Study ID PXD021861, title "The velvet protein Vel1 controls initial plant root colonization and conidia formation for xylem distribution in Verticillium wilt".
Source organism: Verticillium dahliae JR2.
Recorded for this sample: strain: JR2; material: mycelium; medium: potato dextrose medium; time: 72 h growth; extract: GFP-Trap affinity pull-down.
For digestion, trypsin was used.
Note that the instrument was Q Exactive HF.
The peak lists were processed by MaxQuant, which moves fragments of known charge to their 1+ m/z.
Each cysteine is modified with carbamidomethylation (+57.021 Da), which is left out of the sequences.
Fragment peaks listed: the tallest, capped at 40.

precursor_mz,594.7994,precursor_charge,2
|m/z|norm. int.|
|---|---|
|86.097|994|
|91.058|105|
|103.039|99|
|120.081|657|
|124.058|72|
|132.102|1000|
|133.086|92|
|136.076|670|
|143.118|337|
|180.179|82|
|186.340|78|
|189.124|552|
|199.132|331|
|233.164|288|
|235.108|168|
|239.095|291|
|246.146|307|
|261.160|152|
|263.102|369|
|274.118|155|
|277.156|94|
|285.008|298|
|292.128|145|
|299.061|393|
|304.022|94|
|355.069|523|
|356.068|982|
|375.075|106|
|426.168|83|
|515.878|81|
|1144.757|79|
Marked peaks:
y1 +L	132.10
y2 +G	189.12
y3 +G	246.15
b2 +FD	263.10
b3 +Y	426.17
a2	235.11
internal FL-CO	233.16
internal FL	261.16
internal GSF-H2O	274.12
internal YL	277.16
internal GSF	292.13
imm(L/I)	86.10
imm(F)	120.08
imm(Y)	136.08
Candidate: FDYLGSFLGGL (99%)
PTMs: none; Elemental formula: C58H81N11O16; Bonds covered: 5 of 10; Stretches of unproven order: F1-D2, L4-L8